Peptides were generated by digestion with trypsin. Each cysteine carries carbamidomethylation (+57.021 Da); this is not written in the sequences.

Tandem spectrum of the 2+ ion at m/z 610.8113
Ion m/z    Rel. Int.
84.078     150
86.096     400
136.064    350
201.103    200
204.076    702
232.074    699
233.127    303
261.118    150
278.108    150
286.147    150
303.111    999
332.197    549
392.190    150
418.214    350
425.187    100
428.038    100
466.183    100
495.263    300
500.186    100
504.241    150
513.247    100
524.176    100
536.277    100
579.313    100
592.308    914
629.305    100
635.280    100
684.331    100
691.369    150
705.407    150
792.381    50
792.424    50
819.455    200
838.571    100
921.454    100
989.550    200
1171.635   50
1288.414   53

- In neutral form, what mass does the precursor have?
  From (m/z − 1.00728) × 2 we get 1219.608 Da.

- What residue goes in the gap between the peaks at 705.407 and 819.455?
  With a residue mass of 114.043, asparagine (N) matches the gap of 114.048.

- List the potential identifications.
  1. CAAVNIPYGGAK (99%)

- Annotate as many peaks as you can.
  86.096 = imm. L/I; 204.076 = a2; 232.074 = b2; 303.111 = b3; 332.197 = y4; 495.263 = y5; 592.308 = y6; 629.305 = b6; 705.407 = y7; 819.455 = y8; 989.550 = y10